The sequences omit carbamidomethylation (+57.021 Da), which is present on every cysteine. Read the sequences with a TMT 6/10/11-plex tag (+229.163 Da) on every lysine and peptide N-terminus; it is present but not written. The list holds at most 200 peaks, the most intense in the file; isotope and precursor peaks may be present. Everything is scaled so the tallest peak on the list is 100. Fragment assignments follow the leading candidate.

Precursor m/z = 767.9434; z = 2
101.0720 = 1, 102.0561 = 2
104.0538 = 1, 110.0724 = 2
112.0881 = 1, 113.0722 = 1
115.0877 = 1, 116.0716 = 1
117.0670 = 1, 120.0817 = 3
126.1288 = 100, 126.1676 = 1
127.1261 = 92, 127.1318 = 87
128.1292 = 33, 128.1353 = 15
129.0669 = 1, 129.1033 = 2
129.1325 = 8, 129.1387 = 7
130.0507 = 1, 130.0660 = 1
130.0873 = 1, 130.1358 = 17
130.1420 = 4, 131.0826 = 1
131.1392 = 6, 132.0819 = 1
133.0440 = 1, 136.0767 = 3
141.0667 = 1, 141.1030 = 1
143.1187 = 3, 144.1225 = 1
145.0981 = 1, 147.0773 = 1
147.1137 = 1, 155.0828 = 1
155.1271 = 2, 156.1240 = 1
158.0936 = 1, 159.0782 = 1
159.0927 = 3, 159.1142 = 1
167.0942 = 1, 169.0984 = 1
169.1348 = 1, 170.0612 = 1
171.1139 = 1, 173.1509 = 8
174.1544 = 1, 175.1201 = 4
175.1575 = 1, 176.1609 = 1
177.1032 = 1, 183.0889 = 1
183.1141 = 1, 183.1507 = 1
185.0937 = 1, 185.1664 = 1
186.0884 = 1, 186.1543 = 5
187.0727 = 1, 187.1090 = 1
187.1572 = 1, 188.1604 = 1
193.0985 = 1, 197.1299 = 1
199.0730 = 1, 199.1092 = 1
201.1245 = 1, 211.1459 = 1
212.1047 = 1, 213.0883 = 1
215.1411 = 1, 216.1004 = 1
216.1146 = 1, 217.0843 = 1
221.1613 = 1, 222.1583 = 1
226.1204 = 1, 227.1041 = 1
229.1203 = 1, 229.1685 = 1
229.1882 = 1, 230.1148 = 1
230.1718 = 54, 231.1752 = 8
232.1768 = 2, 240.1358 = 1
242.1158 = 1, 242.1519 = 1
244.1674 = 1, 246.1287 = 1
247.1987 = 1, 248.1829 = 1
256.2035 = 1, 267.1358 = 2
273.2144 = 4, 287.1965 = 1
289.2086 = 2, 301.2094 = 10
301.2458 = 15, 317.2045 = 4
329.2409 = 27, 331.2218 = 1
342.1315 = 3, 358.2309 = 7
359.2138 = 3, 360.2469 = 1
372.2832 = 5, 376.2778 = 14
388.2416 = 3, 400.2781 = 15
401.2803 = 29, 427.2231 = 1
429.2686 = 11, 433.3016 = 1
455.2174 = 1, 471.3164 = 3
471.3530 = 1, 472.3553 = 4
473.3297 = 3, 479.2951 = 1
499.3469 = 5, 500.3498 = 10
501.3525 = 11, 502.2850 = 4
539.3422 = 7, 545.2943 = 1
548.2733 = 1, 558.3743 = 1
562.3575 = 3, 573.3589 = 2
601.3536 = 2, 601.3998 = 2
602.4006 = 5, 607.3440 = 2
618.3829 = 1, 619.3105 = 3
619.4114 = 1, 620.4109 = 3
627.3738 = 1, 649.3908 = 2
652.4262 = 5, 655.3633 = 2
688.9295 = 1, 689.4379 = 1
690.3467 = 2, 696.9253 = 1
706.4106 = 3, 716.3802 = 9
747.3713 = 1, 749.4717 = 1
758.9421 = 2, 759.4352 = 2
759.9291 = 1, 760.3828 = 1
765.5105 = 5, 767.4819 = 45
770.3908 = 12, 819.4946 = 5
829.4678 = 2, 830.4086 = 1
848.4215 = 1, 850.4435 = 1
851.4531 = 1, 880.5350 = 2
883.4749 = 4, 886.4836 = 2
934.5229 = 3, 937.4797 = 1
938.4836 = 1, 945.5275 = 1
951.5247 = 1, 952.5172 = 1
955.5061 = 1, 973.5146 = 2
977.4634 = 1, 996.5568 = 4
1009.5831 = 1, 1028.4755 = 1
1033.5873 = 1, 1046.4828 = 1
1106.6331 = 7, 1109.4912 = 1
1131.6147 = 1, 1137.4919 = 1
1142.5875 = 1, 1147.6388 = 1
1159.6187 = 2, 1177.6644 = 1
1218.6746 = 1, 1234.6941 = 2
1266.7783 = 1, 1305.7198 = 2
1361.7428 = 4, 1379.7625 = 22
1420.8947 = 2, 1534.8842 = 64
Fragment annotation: [(376.2778, "y_1 +K"), (539.3422, "y_2 +Y"), (652.4262, "y_3 +L"), (765.5105, "y_4 +I"), (880.5350, "y_5 +D"), (1009.5831, "y_6 +E"), (1106.6331, "y_7 +P"), (1177.6644, "y_8 +A"), (1234.6941, "y_9 +G"), (301.2094, "b_1 +A"), (358.2309, "b_2 +G"), (429.2686, "b_3 +A"), (655.3633, "b_5 +PE"), (770.3908, "b_6 +D"), (883.4749, "b_7 +I"), (996.5568, "b_8 +L"), (1159.6187, "b_9 +Y"), (273.2144, "a_1"), (627.3738, "a_5"), (758.9421, "p-18^2+"), (759.4352, "p-17^2+"), (226.1204, "int(GAP)"), (342.1315, "int(PED)"), (455.2174, "int(PEDI)"), (102.0561, "imm E"), (136.0767, "imm Y"), (230.1718, "whole tag"), (126.1288, "reporter"), (127.1261, "reporter"), (127.1318, "reporter"), (128.1292, "reporter"), (128.1353, "reporter"), (129.1325, "reporter"), (129.1387, "reporter"), (130.1358, "reporter"), (130.1420, "reporter"), (131.1392, "reporter"), (231.1752, "whole tag isotope"), (232.1768, "whole tag 2nd isotope")]
Candidates: {"AGAPEDILYK": "probable"}
PTMs: only the fixed ones
Formula: C65[13C]8H117N13[15N]2O20
Calculated mass: 1533.8808 Da
Mass error: -5.6 ppm
Explained intensity: 54%
Bonds covered: 9 of 9
From protein: NAD(P)/FAD-dependent oxidoreductase (H16_A0972, Q0KD06)
Position in protein: 193-202
Species: Cupriavidus necator
Order taken from the database: none

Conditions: The specimen is from Cupriavidus necator H16. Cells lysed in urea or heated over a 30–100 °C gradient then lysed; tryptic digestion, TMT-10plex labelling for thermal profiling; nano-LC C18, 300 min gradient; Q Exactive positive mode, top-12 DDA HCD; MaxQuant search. The proteins underwent trypsin digestion. Mass spectrometer: Q Exactive. These are deconvoluted peaks, so an ion of higher charge, the precursor included, can appear at its 1+ m/z.